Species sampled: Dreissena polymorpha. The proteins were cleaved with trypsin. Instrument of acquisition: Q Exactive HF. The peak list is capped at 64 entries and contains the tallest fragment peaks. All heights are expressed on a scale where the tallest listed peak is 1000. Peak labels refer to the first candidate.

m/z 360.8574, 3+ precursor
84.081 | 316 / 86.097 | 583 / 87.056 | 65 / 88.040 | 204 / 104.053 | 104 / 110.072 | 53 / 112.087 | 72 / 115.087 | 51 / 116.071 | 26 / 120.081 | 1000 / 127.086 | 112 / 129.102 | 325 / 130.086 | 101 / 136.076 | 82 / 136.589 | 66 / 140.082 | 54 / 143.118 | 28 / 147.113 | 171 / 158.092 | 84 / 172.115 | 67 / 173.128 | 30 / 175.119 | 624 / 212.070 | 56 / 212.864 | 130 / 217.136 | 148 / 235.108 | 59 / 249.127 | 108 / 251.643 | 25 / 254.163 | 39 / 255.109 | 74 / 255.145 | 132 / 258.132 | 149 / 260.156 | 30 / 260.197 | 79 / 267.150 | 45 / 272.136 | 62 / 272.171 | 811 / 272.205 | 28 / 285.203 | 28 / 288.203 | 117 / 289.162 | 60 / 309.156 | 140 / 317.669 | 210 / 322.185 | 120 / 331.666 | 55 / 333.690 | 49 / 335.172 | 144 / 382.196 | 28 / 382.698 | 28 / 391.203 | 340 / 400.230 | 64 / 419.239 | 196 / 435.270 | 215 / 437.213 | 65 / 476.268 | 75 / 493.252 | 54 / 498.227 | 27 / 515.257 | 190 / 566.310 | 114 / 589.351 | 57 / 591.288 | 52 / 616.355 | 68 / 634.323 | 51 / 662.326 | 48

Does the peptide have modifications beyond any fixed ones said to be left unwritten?
Negative.

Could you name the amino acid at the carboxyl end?
R (arginine).

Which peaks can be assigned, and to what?
175.119 y1; 272.171 y2; 136.589 y2^2+; 419.239 y3; 566.310 y4; 272.136 b2; 400.230 b3; 515.257 b4; 258.132 b4^2+; 662.326 b5; 331.666 b5^2+; 158.092 y1-NH3; 254.163 y2-H2O; 255.145 y2-NH3; 255.109 b2-NH3; 498.227 b4-NH3; 249.127 b4-H2O^2+; 88.040 a1; 285.203 internal-RK; 84.081 Imm-K-NH3; 112.087 Imm-R-NH3; 120.081 Imm-F

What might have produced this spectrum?
DRKDFFPR
Confidence: 99%

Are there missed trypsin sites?
2 in total, after R2 and K3.

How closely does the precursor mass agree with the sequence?
The m/z should be 360.8577 in theory, so the error is -0.8 ppm.

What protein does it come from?
Uncharacterized protein (DPMN_026635, A0A9D4LRI0), residues 144 to 151.

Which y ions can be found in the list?
y1, y2, y3 and y4.